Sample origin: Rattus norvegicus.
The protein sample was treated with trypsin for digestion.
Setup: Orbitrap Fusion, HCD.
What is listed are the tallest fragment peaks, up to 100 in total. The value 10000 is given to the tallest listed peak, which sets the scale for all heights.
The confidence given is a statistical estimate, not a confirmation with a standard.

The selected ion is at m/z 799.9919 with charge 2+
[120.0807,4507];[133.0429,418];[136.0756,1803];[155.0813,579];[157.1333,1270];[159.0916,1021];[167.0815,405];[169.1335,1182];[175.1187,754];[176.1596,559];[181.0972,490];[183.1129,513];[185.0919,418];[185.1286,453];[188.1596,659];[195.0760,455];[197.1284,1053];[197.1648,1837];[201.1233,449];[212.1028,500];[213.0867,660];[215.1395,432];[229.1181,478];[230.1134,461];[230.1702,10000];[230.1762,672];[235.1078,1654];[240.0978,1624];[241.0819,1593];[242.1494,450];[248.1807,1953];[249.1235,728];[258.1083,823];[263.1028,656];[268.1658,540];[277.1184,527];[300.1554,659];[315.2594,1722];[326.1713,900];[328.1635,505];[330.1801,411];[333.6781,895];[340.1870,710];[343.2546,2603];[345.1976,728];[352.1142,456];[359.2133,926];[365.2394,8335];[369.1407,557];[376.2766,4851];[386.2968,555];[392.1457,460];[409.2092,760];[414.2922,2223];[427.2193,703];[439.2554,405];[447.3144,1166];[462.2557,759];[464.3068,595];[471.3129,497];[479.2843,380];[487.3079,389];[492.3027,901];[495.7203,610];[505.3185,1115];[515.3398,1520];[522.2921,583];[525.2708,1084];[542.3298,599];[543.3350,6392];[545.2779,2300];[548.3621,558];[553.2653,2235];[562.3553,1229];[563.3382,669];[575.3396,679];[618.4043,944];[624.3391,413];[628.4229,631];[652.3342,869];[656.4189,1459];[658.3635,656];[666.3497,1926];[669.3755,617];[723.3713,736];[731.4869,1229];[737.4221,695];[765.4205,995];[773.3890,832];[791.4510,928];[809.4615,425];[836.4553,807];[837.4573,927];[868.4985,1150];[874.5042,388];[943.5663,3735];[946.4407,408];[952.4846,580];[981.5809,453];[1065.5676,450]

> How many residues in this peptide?
Residue count: 10.

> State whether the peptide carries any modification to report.
Reportable modification: yes; a TMT 6/10/11-plex tag on the N-terminus and a TMT 6/10/11-plex tag on K10.

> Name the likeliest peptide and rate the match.
- [TMT6plex]-LAEIPDLLEK[TMT6plex] (confidence 0.99)

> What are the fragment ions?
230.17  cleaved tag
315.26  a1
326.17  internal-IPD
340.19  internal-EIP
343.25  b1
376.28  y1
386.30  a2
414.29  b2
439.26  internal-IPDL
487.31  y2-H2O
505.32  y2
515.34  a3
543.34  b3
618.40  y3
628.42  a4
656.42  b4
731.49  y4
868.50  b6
943.57  y6
981.58  b7

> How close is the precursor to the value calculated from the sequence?
m/z (calc) = 799.9921; error = -0.3 ppm.

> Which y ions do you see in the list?
y1, y2, y3, y4 and y6.